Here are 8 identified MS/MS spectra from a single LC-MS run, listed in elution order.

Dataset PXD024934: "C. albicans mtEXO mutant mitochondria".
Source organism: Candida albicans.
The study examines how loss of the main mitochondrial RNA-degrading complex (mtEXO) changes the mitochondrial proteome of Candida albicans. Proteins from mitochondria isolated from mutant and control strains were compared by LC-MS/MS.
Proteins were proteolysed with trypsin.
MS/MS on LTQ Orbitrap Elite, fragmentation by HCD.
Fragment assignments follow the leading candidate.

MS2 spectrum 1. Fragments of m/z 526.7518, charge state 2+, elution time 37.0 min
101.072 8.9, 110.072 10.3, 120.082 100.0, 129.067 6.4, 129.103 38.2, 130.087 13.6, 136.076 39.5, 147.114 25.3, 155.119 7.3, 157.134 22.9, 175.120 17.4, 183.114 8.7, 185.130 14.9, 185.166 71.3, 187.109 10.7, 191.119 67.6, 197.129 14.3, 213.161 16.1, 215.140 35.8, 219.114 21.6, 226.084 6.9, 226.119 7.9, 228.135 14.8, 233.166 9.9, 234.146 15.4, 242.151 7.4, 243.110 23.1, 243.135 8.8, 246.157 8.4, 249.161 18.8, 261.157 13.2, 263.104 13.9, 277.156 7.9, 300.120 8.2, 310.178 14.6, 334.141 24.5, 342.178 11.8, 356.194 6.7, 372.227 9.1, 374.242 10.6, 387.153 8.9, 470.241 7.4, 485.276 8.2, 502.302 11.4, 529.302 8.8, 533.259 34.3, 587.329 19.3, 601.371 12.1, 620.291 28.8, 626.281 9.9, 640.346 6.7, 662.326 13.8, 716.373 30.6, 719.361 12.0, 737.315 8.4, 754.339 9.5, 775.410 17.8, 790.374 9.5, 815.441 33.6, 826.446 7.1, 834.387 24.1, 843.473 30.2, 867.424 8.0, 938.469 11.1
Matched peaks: 120.08 -> immonium F, 129.10 -> y1-H2O, 130.09 -> y1-NH3, 147.11 -> y1, 191.12 -> a2, 219.11 -> b2, 234.15 -> y2, 300.12 -> internal-PSD, 334.14 -> b3, 387.15 -> internal-SPSD, 533.26 -> y5, 620.29 -> y6, 719.36 -> y7, 834.39 -> y8
Match: AFDVSPSDSK
Estimated confidence: very strong, 99%
Chemical formula: C45H69N11O18; Calculated monoisotopic mass: 1051.4822 Da; Share of listed intensity explained: 36%; Protein's organism: Candida albicans; Observed mass: 1051.489 Da

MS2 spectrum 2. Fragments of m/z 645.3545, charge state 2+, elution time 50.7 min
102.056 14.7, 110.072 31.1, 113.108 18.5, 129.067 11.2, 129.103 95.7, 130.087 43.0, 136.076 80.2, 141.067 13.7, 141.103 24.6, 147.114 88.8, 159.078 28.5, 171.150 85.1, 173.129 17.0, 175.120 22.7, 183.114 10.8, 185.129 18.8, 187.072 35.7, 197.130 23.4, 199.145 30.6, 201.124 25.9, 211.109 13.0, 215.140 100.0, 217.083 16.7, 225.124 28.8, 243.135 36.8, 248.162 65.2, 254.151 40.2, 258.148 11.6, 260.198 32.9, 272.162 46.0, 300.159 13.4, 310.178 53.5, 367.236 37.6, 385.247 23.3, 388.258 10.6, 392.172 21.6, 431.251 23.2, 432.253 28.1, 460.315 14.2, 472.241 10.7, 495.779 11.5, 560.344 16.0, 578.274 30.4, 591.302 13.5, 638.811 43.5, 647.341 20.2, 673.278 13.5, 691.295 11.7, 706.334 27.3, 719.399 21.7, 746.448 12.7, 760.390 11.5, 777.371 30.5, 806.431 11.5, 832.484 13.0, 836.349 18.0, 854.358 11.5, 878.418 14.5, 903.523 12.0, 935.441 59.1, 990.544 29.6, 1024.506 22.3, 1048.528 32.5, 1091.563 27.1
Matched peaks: 102.06 -> immonium E, 129.10 -> y1-H2O, 130.09 -> y1-NH3, 147.11 -> y1, 159.08 -> a2, 187.07 -> b2, 248.16 -> y2, 272.16 -> a3, 300.16 -> b3, 385.25 -> internal-ISAI, 472.24 -> internal-KDID, 495.78 -> y9++, 591.30 -> y5, 719.40 -> y6, 832.48 -> y7, 903.52 -> y8, 990.54 -> y9
Match: GEISAIKDIDTK
Estimated confidence: very strong, 99%
Chemical formula: C55H96N14O21; Calculated monoisotopic mass: 1288.6874 Da; Share of listed intensity explained: 30%; Protein's organism: Candida albicans; Observed mass: 1288.694 Da

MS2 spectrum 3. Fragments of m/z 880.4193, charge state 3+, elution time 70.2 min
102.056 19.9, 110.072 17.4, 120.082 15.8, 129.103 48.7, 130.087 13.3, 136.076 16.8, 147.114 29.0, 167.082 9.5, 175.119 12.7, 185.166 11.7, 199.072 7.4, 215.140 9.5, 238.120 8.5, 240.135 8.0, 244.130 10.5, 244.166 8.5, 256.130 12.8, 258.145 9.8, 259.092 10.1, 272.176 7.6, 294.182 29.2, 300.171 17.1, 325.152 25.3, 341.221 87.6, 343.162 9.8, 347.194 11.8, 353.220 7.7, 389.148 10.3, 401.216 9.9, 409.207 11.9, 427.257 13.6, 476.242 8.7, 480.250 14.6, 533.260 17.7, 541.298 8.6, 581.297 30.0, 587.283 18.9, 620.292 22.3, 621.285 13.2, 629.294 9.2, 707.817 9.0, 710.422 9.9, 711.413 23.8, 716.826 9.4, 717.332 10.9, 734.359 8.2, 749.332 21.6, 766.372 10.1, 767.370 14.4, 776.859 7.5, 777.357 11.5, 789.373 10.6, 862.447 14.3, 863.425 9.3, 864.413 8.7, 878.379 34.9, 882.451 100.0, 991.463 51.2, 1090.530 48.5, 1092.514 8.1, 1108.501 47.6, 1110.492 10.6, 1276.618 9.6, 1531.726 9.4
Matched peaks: 102.06 -> immonium E, 129.10 -> y1-H2O, 130.09 -> y1-NH3, 147.11 -> y1, 238.12 -> internal-GTP-H2O, 256.13 -> internal-GTP, 258.15 -> y2-H2O, 343.16 -> internal-SGTP, 347.19 -> y3, 353.22 -> b3-H2O, 476.24 -> y4, 533.26 -> y5, 541.30 -> internal-PSASVV, 620.29 -> y6, 716.83 -> b15-H2O++, 717.33 -> b15-H2O++ isotope, 749.33 -> y7, 766.37 -> y15++, 878.38 -> y8, 991.46 -> y9, 1090.53 -> y10, 1108.50 -> b11, 1276.62 -> y12
Match: KIESC(+57.02)GTSSGTPSASVVIEESGEAEK
Estimated confidence: strong, 90%
Chemical formula: C107H179N29O46S; Calculated monoisotopic mass: 2638.2280 Da; Share of listed intensity explained: 41%; Protein's organism: Candida albicans; Observed mass: 2638.236 Da

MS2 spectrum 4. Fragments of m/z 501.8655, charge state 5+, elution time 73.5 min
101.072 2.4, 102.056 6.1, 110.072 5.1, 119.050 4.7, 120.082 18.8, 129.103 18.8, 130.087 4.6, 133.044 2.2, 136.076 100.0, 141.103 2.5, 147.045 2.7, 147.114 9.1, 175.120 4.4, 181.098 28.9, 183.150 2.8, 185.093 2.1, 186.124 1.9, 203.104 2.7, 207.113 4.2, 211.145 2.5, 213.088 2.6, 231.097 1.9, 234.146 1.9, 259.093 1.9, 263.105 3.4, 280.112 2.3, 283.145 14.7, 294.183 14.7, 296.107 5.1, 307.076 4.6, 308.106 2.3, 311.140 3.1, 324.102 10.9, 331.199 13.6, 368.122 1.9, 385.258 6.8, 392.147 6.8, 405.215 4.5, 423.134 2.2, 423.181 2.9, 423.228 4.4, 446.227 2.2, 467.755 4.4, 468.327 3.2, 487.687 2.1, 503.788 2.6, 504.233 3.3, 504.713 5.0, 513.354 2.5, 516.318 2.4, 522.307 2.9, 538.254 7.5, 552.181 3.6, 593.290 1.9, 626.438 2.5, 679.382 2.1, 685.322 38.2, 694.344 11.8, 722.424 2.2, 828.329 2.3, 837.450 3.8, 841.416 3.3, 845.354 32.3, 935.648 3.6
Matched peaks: 101.07 -> immonium Q, 102.06 -> immonium E, 110.07 -> immonium H, 175.12 -> y1, 368.12 -> b3, 385.26 -> y3, 468.33 -> y8++, 513.35 -> y4, 626.44 -> y5, 935.65 -> y8
Match: DDHSEQETEEEIKPIVIKPIR
Estimated confidence: strong, 90%
Chemical formula: C108H177N29O39; Calculated monoisotopic mass: 2504.2758 Da; Share of listed intensity explained: 8%; Protein's organism: Candida albicans; Observed mass: 2504.291 Da
Another precursor seems to contribute: YFTFDPSK, charge 2, m/z 502.74; its peaks: 147.11 -> y1, 234.15 -> y2, 311.14 -> b2, 331.20 -> y3, 446.23 -> y4, 694.34 -> y6, 841.42 -> y7

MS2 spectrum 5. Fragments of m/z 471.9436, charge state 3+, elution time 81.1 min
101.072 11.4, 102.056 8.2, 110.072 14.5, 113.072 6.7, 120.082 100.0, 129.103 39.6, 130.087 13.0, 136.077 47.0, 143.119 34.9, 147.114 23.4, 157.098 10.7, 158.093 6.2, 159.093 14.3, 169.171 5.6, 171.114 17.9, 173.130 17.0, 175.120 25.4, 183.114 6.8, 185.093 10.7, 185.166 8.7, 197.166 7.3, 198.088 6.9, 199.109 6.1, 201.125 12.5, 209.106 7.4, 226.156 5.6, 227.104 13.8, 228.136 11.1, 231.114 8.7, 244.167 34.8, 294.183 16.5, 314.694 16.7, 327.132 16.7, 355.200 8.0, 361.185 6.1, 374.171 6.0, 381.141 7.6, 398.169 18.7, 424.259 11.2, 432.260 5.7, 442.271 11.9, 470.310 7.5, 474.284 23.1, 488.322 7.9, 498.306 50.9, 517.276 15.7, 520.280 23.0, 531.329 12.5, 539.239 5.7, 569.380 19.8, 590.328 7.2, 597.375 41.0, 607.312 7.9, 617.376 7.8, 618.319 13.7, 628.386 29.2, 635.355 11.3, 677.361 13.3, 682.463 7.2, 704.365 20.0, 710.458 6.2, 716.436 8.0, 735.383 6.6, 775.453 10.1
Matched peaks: 102.06 -> immonium E, 120.08 -> immonium F, 129.10 -> y1-H2O, 130.09 -> y1-NH3, 147.11 -> y1, 294.18 -> y2, 374.17 -> internal-PEF, 470.31 -> a4, 498.31 -> b4, 520.28 -> y4, 569.38 -> a5, 597.38 -> b5, 607.31 -> y5, 682.46 -> a6, 704.37 -> y6, 710.46 -> b6
Match: RLVEVLPSPEFK
Estimated confidence: very strong, 99%
Chemical formula: C66H108N16O18; Calculated monoisotopic mass: 1412.8028 Da; Share of listed intensity explained: 38%; Protein's organism: Candida albicans; Observed mass: 1412.809 Da

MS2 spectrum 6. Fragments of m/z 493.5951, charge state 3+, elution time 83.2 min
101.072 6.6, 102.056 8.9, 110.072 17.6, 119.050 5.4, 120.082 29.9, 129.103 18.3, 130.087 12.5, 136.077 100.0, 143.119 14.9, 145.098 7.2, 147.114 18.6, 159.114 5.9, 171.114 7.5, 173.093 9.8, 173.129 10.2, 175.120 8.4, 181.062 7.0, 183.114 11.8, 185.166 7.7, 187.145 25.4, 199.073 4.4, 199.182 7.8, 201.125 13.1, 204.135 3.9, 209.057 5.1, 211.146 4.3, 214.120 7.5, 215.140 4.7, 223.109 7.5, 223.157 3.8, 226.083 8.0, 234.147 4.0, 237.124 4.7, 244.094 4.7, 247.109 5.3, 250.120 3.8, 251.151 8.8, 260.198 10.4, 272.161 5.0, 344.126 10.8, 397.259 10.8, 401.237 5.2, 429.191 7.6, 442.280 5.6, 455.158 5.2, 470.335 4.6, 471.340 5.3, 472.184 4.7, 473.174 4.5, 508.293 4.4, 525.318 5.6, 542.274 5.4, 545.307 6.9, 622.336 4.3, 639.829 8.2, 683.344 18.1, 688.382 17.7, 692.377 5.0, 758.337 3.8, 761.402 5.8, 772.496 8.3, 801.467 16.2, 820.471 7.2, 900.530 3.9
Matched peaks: 101.07 -> immonium Q, 102.06 -> a1, 110.07 -> immonium H, 129.10 -> y1-H2O, 130.09 -> y1-NH3, 136.08 -> immonium Y, 147.11 -> y1, 226.08 -> b2-H2O, 244.09 -> b2, 260.20 -> y2, 272.16 -> internal-TAV, 397.26 -> y3, 401.24 -> y6++, 429.19 -> internal-YQH, 508.29 -> y4-NH3, 525.32 -> y4, 542.27 -> internal-LYQH, 688.38 -> y5, 801.47 -> y6, 900.53 -> y7
Match: ENYTAVLYQHLK
Estimated confidence: very strong, 99%
Chemical formula: C68H103N17O20; Calculated monoisotopic mass: 1477.7565 Da; Share of listed intensity explained: 45%; Protein's organism: Candida albicans; Observed mass: 1477.763 Da

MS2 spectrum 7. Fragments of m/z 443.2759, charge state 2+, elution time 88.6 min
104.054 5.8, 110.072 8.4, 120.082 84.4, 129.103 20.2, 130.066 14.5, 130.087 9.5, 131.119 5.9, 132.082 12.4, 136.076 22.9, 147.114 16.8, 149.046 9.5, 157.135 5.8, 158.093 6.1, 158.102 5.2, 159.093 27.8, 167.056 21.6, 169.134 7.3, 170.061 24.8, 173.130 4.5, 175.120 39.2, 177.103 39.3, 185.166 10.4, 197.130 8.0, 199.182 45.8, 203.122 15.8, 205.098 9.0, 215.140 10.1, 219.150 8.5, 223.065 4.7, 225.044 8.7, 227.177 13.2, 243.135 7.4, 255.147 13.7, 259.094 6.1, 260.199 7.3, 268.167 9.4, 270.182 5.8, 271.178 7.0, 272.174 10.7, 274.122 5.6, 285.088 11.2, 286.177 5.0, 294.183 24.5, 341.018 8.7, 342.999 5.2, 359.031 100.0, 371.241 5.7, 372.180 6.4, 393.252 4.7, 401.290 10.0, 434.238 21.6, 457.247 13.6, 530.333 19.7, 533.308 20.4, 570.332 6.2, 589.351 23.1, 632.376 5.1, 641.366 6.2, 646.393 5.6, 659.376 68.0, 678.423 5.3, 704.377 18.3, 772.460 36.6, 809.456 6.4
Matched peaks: 158.09 -> y1-NH3, 175.12 -> y1, 199.18 -> a2, 227.18 -> b2, 271.18 -> y2-NH3, 372.18 -> internal-LEE, 401.29 -> y3, 530.33 -> y4, 641.37 -> y5-H2O, 659.38 -> y5, 772.46 -> y6
Match: ILEELLR
Estimated confidence: strong, 95%
Chemical formula: C40H72N10O12; Calculated monoisotopic mass: 884.5331 Da; Share of listed intensity explained: 25%; Observed mass: 884.537 Da

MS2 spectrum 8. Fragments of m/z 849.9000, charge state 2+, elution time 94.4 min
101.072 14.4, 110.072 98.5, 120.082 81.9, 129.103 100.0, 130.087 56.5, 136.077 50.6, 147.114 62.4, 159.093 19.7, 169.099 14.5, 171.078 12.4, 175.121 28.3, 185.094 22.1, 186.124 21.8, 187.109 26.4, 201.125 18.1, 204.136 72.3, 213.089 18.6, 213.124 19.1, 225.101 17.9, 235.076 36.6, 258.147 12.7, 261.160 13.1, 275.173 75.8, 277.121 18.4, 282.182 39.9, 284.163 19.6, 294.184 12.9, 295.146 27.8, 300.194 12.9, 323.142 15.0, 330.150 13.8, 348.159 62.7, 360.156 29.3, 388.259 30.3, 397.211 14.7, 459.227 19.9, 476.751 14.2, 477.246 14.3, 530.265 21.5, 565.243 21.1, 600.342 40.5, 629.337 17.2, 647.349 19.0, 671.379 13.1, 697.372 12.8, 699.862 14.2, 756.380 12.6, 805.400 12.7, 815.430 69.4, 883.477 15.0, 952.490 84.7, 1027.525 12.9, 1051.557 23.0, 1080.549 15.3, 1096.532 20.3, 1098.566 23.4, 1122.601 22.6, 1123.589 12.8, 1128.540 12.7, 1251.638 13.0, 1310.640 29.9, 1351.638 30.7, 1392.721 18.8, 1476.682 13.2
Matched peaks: 101.07 -> immonium Q, 120.08 -> immonium F, 129.10 -> y1-H2O, 130.09 -> y1-NH3, 136.08 -> immonium Y, 147.11 -> y1, 171.08 -> b2-CH4SO, 235.08 -> b2, 261.16 -> y2, 284.16 -> b3-CH4SO, 330.15 -> b3-H2O, 348.16 -> b3, 1351.64 -> y11
Match: M(+15.99)SIPSTQYGFFYNK
Estimated confidence: strong, 90%
Chemical formula: C79H111N17O23S; Calculated monoisotopic mass: 1697.7759 Da; Share of listed intensity explained: 30%; Protein's organism: Candida albicans; Observed mass: 1697.785 Da
Another precursor seems to contribute: VSIFEAVHGSAPDIAGK, charge 2, m/z 849.45; its peaks: 187.11 -> b2, 204.14 -> y2, 275.17 -> y3, 300.19 -> b3, 388.26 -> y4, 600.34 -> y6, 647.35 -> b6, 671.38 -> y7, 815.43 -> y9, 883.48 -> b8, 952.49 -> y10, 1027.53 -> b10, 1051.56 -> y11, 1098.57 -> b11, 1122.60 -> y12, 1251.64 -> y13, 1310.64 -> b13